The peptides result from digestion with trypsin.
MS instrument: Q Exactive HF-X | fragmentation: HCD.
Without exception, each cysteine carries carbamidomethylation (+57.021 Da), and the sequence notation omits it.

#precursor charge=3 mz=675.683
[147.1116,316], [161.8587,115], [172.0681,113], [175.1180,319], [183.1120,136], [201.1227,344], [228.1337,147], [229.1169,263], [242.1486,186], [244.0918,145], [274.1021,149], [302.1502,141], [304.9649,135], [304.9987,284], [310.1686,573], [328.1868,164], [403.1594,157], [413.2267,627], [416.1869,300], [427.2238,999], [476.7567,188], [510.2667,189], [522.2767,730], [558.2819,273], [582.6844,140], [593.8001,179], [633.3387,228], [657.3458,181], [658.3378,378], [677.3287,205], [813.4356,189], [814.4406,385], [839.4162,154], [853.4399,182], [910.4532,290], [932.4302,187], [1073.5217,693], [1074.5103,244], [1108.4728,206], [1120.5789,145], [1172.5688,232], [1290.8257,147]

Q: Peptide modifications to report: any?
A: No, none to report.

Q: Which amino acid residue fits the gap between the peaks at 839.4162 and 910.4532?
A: gap=71.0370; residue=alanine (A); residue mass=71.0371

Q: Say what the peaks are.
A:
y1	175.12
int(EV-CO)	201.12
int(EV)	229.12
b5++	310.17
b7++	427.22
b8++	476.76
y4	510.27
b4	522.28
b9++	558.28
b10++	593.80
y7	839.42
b7	853.44
y8	910.45
y9	1073.52

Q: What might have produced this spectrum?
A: RHEVPPHVYAITDTAYR
Estimated confidence: 99%